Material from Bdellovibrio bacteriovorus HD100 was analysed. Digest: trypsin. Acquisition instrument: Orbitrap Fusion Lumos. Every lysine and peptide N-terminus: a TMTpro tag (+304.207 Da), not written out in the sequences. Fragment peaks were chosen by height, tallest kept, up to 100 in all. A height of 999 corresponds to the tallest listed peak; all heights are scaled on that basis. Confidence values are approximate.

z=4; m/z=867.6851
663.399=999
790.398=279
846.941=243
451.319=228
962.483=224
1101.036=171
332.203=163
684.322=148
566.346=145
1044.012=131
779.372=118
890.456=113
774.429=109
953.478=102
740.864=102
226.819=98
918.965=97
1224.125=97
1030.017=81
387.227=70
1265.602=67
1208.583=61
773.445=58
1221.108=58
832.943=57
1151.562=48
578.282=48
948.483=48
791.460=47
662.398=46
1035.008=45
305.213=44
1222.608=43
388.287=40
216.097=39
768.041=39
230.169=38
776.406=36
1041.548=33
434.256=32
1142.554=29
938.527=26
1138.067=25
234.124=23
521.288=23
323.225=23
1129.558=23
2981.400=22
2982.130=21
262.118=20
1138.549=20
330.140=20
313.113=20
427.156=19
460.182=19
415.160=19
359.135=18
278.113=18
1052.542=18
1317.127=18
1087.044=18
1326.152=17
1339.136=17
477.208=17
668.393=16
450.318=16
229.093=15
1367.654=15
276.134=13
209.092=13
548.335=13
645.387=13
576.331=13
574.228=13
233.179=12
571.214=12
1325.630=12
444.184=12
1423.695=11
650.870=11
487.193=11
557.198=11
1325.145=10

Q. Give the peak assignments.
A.
451.32  y1
566.35  y2
663.40  y3
332.20  y3²⁺
791.46  y4
938.53  y5
434.26  b1
779.37  b4
578.28  b7²⁺
684.32  b9²⁺
740.86  b10²⁺
790.40  b11²⁺
846.94  b12²⁺
890.46  b13²⁺
918.97  b14²⁺
962.48  b15²⁺
1044.01  b16²⁺
1101.04  b17²⁺
1151.56  b18²⁺
1208.58  b19²⁺
1265.60  b20²⁺
1339.14  b21²⁺
548.34  y2-H2O
645.39  y3-H2O
773.45  y4-H2O
774.43  y4-NH3
387.23  y4-H2O²⁺
953.48  b15-H2O²⁺
1035.01  b16-H2O²⁺
1142.55  b18-H2O²⁺
216.10  internal NT
229.09  internal NN
234.12  internal NF-CO
262.12  internal NF
276.13  internal FQ
278.11  internal YN
330.14  internal NTN
444.18  internal NTNN
477.21  internal TNNF
305.21  tag ion

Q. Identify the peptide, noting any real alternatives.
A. ETEDGYRPDLVLSGSYNTNNFQPDK
ID confidence: 99%
Other candidates: none

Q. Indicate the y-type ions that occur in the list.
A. y1, y2, y3, y4 and y5.

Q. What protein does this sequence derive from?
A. Uncharacterized protein (Bd1797, Q6MM47), residues 313 to 337.

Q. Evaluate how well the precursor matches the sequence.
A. Theoretical m/z = 867.6857, thus error = -0.7 ppm.